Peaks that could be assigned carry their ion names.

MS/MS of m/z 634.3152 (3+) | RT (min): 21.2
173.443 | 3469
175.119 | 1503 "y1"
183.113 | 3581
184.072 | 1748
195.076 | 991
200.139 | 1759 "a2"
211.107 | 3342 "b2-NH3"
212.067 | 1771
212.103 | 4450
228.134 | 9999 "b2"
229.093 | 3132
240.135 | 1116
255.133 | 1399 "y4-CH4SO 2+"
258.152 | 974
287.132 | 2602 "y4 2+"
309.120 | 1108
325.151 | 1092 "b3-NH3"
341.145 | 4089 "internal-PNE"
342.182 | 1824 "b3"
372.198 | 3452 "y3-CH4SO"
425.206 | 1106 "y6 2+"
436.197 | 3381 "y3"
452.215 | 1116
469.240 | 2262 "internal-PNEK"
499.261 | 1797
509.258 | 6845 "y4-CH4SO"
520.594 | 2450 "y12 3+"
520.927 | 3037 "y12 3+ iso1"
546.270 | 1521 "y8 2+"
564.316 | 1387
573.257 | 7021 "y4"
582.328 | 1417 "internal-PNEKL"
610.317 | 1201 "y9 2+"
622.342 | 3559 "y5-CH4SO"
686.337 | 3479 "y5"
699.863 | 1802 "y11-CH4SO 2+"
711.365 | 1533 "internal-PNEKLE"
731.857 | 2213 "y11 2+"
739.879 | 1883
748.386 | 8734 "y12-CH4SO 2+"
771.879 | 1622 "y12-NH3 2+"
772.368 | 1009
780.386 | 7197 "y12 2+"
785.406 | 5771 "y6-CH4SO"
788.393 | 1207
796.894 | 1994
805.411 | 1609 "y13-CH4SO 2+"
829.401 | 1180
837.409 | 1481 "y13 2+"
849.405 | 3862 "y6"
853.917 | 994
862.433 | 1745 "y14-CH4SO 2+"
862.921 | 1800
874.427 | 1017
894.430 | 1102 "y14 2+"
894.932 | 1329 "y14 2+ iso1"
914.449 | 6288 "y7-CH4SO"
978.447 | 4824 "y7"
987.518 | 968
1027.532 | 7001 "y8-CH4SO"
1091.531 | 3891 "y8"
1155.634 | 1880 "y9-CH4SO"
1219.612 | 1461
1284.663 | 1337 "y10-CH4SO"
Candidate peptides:
1. INNPNEKLEYLHNM[Oxidation]R: secure
Modified residues: oxidation on M14
Theoretical neutral mass: 1899.9261 Da
Share of listed intensity explained: 77%
Organism: Clostridioides difficile
Observed mass: 1899.924 Da

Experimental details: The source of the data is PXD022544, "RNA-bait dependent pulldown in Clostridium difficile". Origin (species): Clostridioides difficile 630. Sample conditions: strain: 630; material: cell lysate; extract: RNA-bait pull-down eluate (streptavidin beads). The proteins were cleaved with trypsin. MS/MS on Orbitrap Fusion, fragmentation by HCD.